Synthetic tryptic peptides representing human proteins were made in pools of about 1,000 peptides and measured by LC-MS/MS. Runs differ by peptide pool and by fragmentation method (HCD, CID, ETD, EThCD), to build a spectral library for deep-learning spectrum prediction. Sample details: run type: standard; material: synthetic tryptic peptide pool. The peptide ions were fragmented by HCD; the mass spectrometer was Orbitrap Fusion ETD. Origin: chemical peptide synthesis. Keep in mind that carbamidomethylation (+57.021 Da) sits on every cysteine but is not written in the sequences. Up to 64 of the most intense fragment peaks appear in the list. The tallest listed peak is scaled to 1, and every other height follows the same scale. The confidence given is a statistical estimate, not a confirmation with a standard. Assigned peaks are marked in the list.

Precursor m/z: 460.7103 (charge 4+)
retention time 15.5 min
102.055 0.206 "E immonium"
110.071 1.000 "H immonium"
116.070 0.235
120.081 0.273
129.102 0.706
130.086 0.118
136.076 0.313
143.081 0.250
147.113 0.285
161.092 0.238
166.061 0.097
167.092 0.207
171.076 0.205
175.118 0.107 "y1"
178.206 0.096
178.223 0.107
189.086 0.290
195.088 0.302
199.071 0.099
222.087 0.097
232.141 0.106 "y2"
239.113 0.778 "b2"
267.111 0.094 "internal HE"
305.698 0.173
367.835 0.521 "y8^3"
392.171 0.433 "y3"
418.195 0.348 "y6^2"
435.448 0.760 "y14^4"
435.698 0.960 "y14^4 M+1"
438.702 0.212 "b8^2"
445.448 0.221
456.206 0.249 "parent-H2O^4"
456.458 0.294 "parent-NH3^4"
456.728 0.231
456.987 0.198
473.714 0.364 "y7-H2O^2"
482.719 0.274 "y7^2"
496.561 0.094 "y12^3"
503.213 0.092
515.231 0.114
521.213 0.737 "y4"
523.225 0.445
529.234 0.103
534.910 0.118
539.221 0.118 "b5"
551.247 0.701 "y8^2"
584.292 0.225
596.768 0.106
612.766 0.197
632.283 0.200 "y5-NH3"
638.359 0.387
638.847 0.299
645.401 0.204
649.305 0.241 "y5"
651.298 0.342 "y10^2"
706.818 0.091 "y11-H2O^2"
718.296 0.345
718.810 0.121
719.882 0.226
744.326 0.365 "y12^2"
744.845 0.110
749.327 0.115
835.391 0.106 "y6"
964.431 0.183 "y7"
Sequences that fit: {"THNGESLHEWKECGR": "near certain"}
Mods: only the fixed ones
Theoretical neutral mass: 1838.8118 Da
Error: +0.1 ppm
Bonds covered: 12 of 14
Observed mass: 1838.812 Da
Order not fixed by the main ion series: G4-E5, S6-L7